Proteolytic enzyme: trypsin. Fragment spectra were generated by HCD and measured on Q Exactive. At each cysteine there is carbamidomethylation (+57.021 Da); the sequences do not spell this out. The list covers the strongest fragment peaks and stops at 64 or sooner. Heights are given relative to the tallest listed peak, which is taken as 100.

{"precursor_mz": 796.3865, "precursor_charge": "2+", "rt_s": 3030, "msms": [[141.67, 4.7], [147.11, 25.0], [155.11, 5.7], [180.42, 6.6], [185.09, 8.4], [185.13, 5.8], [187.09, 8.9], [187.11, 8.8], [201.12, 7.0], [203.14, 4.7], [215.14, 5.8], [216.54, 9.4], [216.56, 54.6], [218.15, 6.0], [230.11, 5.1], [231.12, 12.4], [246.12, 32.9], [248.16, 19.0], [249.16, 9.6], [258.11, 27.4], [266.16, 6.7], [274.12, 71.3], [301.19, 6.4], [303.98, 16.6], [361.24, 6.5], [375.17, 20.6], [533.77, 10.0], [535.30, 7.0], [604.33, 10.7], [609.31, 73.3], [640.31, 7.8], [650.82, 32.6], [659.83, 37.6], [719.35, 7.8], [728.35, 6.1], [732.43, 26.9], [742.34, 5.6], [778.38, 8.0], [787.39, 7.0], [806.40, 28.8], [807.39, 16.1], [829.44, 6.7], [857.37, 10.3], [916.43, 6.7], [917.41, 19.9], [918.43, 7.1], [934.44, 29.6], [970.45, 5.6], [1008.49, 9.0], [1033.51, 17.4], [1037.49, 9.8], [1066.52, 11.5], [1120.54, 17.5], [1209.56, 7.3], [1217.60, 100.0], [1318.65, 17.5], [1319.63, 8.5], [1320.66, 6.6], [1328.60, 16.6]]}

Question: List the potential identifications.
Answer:
* SWTPSVQSDQDITK: 0.99

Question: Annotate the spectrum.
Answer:
1217.60	y11
609.31	y11^2
274.12	b2
659.83	y12^2
246.12	a2
650.82	y12-18^2
934.44	y8
147.11	y1
375.17	b3
917.41	y8-17
248.16	y2
1120.54	y10
1318.65	y12
1033.51	y9
604.33	y5
187.11	int SV
185.09	int PS
640.31	b6-18
719.35	y6
916.43	y8-18
361.24	y3
215.14	int IT